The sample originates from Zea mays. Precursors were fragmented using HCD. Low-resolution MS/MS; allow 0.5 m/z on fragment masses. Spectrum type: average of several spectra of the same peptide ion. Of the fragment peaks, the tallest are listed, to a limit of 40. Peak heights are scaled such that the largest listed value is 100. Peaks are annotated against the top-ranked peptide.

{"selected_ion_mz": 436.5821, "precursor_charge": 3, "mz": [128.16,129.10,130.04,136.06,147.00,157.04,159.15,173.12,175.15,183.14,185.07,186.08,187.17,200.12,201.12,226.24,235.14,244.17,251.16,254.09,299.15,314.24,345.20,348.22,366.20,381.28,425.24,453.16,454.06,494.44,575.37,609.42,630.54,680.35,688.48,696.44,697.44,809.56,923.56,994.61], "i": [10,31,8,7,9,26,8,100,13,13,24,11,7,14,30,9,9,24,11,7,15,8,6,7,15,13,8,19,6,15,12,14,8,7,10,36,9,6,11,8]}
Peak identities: {"244.17": "y2", "381.28": "y3", "494.44": "y4", "609.42": "y5", "696.44": "y6", "809.56": "y7", "923.56": "y8", "994.61": "y9", "201.12": "b2", "314.24": "b3", "129.10": "y1-H2O", "226.24": "y2-H2O", "183.14": "b2-H2O", "173.12": "a2", "697.44": "y6 M+1"}
Suggested sequence: TVIANISDIHPK
How sure: 99%
Chemical formula: C58H98N16O18; Theoretical neutral mass: 1306.7245 Da